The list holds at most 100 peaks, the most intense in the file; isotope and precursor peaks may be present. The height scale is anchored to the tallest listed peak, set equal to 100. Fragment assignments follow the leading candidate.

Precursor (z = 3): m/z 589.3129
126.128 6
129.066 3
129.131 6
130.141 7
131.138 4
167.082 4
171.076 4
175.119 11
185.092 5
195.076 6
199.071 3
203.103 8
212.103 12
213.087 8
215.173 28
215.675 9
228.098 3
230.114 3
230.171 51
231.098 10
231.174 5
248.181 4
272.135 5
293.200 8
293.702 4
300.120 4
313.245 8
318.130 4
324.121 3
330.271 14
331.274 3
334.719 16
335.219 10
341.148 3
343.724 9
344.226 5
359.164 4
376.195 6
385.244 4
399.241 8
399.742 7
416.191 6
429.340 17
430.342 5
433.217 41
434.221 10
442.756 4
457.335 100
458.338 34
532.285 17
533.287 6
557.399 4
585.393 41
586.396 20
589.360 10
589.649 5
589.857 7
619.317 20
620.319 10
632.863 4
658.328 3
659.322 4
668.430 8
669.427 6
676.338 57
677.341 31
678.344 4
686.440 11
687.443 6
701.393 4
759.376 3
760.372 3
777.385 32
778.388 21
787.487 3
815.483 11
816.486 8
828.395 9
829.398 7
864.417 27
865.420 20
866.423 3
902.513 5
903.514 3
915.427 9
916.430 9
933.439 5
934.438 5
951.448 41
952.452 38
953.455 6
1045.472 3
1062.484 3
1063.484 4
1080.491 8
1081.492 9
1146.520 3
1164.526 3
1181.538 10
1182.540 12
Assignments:
- reporter ion, 126.13
- reporter ion, 129.13
- reporter ion, 130.14
- reporter ion, 131.14
- y1, 175.12
- internal TE-CO, 203.10
- internal QT-H2O, 212.10
- internal TE-H2O, 213.09
- internal QT, 230.11
- intact tag, 230.17
- internal TE, 231.10
- intact tag 13C, 231.17
- y2-NH3, 272.14
- b3++, 293.20
- b3++ 13C, 293.70
- internal TES-H2O, 300.12
- internal TES, 318.13
- a1, 330.27
- a1 13C, 331.27
- b4-H2O++, 334.72
- b4-H2O++ 13C, 335.22
- b4++, 343.72
- b4++ 13C, 344.23
- y3-NH3, 359.16
- y3, 376.20
- b5-H2O++, 399.24
- b5-H2O++ 13C, 399.74
- y4-NH3, 416.19
- a2, 429.34
- a2 13C, 430.34
- y4, 433.22
- y4 13C, 434.22
- b6-H2O++, 442.76
- b2, 457.34
- b2 13C, 458.34
- y5, 532.29
- y5 13C, 533.29
- a3, 557.40
- b3, 585.39
- b3 13C, 586.40
- y6, 619.32
- y6 13C, 620.32
- y7-H2O, 658.33
- b4-H2O, 668.43
- b4-H2O 13C, 669.43
- y7, 676.34
- y7 13C, 677.34
- y7 13C2, 678.34
- b4, 686.44
- b4 13C, 687.44
- y8-H2O, 759.38
- y8, 777.39
- y8 13C, 778.39
- a5, 787.49
- b5, 815.48
- b5 13C, 816.49
- y9, 864.42
- y9 13C, 865.42
- y9 13C2, 866.42
- b6, 902.51
- b6 13C, 903.51
- y10-H2O, 933.44
- y10-H2O 13C, 934.44
- y10, 951.45
- y10 13C, 952.45
- y10 13C2, 953.46
- y11-H2O, 1062.48
- y11-H2O 13C, 1063.48
- y11, 1080.49
- y11 13C, 1081.49
- y12, 1181.54
- y12 13C, 1182.54
Ranking:
1. K[TMT6plex]VQTESSTGSVGSNR: 75%
2. [TMT6plex]-KVQTESSTGSVGSNR: 20%
The fragments leave the site open.
Protein match: Protein pelota homolog (PELO, Q9BRX2); Residues: 46-60; Organism: Homo sapiens

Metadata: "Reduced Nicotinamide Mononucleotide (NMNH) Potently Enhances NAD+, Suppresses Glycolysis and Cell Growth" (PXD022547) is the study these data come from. Sample organism: Homo sapiens. Experimental condition: material: cultured cells. Proteins were digested with trypsin. Recorded with HCD fragmentation (instrument: Orbitrap Fusion Lumos).